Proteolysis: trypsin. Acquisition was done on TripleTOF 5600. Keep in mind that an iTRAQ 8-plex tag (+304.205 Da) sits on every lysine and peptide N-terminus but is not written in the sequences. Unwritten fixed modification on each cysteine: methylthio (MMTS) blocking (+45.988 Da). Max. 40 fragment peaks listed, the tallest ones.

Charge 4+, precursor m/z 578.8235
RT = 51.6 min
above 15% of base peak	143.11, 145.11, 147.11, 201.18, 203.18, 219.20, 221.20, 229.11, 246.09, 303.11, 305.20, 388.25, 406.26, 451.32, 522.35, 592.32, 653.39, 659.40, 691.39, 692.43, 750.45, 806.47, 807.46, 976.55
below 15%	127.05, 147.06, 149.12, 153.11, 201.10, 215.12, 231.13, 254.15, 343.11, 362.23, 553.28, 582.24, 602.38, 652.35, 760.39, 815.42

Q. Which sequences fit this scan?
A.
#1 TPVGFIGLGNMGNPMAK (0.99)

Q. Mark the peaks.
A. b1 406.26, y4 750.45, y2 522.35, b4 659.40, y1 451.32, b5 806.47, y3 653.39, b3 602.38

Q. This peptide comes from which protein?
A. 3-hydroxyisobutyrate dehydrogenase, mitochondrial (HIBADH, P31937), residues 40 to 56.